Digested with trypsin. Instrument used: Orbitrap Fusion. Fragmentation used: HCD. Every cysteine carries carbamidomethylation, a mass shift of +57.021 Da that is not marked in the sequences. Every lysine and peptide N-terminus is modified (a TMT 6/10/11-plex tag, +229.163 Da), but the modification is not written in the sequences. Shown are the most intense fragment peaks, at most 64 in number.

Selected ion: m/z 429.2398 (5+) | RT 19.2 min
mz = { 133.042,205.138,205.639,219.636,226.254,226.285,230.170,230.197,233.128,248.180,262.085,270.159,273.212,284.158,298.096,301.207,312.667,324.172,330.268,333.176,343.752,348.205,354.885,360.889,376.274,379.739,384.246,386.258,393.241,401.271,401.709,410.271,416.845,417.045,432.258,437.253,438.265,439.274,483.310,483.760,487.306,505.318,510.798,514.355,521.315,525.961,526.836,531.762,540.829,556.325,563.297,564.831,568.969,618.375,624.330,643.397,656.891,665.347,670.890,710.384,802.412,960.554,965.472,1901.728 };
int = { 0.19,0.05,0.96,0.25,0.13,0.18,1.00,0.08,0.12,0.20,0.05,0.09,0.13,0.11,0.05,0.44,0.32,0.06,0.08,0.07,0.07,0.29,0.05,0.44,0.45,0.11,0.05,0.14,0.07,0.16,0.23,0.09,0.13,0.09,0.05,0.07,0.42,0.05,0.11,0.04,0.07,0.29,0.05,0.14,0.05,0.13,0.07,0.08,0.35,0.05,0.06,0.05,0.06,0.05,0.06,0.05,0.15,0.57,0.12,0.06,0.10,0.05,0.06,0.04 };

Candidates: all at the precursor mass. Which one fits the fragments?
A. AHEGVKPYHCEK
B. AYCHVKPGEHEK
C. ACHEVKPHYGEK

A
The b and y ion matches total 21 for A, 3 for B and 3 for C.

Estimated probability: 99%
Peak labels: 133.042 [imm. C(cam)]; 219.636 [b2++]; 230.170 [cleaved tag]; 273.212 [a1+]; 284.158 [b3++]; 298.096 [HC internal]; 301.207 [b1+]; 312.667 [b4++]; 324.172 [y3-H2O++]; 333.176 [y3++]; 360.889 [b6+++]; 376.274 [y1+]; 393.241 [b7+++]; 401.709 [y4++]; 410.271 [a2+]; 438.265 [b2+]; 487.306 [y2-H2O+]; 505.318 [y2+]; 514.355 [GVK internal]; 525.961 [y9+++]; 531.762 [y6++]; 540.829 [b6++]; 568.969 [y10+++]; 624.330 [b4+]; 643.397 [EGVK internal]; 665.347 [y3+]; 670.890 [b8++]; 710.384 [y7++]; 802.412 [y4+]; 965.472 [y5+]